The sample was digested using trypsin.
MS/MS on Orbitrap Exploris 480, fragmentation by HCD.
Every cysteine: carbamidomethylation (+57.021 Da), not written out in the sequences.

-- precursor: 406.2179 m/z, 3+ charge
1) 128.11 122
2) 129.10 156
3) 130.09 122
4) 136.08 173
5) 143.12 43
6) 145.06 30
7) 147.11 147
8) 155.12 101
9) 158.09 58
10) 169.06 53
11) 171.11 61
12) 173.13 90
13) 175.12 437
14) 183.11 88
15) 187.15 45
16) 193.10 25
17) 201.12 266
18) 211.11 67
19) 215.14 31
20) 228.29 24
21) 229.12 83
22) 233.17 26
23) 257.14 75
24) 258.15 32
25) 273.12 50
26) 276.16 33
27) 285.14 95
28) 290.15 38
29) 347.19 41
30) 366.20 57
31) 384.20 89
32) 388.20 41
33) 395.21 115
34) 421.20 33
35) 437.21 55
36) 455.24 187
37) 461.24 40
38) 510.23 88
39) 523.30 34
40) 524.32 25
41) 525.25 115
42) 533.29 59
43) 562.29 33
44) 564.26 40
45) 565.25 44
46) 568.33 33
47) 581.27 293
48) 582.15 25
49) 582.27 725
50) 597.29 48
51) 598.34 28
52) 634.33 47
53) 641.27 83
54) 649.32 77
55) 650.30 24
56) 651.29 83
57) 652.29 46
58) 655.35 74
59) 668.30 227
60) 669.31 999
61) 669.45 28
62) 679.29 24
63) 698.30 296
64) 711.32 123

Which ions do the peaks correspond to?
- y1, 147.11
- y2, 276.16
- y3, 347.19
- y4, 461.24
- y5, 562.29
- y6, 649.32
- b2, 285.14
- b3, 384.20
- b4, 455.24
- b5, 568.33
- y1-18, 129.10
- y1-17, 130.09
- y2-18, 258.15
- b3-18, 366.20
- a2, 257.14

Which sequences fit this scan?
HFVALSTNAEK
Posterior probability: 0.99